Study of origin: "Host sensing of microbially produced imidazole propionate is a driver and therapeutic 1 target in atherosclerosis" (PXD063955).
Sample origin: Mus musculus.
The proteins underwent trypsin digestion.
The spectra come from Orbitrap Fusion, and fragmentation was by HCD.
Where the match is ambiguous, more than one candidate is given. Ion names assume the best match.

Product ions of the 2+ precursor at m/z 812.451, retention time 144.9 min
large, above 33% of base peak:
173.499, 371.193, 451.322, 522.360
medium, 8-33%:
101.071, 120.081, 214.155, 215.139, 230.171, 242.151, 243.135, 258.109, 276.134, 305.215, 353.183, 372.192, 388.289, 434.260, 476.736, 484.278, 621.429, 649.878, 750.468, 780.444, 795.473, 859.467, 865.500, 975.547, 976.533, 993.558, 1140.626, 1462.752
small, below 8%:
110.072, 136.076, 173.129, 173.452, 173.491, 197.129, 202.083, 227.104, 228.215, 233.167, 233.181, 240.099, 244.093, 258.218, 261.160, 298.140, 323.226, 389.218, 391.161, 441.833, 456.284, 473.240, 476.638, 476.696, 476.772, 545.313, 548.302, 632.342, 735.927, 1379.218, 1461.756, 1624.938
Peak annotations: y1 at 451.322, y2 at 522.360, y3 at 621.429, y4 at 750.468, y5 at 865.500, y6 at 993.558, y7 at 1140.626, b2 at 243.135, b3 at 371.193, b4 at 484.278, y6-H2O at 975.547, y6-NH3 at 976.533, b3-H2O at 353.183, a2 at 215.139, a4 at 456.284, QL-CO internal at 214.155, LF-CO internal at 233.167, EQ-H2O internal at 240.099, QL internal at 242.151, QD internal at 244.093, EQ internal at 258.109, LF internal at 261.160, FQ internal at 276.134, QLF internal at 389.218, FQD internal at 391.161, Q immonium at 101.071, F immonium at 120.081, tag ion at 305.215
Best candidate: LEQLFQDEVAK(+304.21), probability 99%
Chemical formula: C67[13C]7H119N15[15N]2O23
Theoretical neutral mass: 1622.8840 Da
Share of listed intensity explained: 60%
Backbone bonds with an ion: 9 of 10
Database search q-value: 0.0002
Observed mass: 1622.887 Da
Residues whose order the peaks leave open: L1-E2